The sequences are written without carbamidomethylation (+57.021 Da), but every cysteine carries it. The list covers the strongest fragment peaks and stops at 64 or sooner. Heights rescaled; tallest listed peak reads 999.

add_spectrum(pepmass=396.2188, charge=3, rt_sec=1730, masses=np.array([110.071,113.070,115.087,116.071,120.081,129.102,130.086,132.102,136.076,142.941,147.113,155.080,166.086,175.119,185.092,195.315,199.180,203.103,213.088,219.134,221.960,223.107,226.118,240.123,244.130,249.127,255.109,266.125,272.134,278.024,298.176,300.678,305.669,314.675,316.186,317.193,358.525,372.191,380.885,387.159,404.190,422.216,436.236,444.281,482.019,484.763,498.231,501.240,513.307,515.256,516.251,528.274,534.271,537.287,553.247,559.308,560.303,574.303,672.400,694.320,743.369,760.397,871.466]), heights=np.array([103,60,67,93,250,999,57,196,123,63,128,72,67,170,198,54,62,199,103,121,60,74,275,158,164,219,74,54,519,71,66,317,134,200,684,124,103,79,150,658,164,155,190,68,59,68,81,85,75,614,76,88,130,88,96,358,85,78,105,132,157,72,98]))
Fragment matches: y1 132.102, y2 219.134, y3 316.186, y10^2+ 537.287, y10^3+ 358.525, b8 871.466, b8^2+ 436.236, b9^2+ 484.763, b10^2+ 528.274, y3-18 298.176
Best candidate: LARLDTNSPSI
Assignment confidence: tentative

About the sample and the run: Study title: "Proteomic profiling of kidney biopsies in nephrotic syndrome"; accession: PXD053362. The sample is from Homo sapiens. Recorded for this sample: material: laser-microdissected kidney biopsy tissue (FFPE); clinical group: idiopathic nephrotic syndrome. Proteolytic enzyme: trypsin. Setup: Orbitrap Exploris 480, HCD.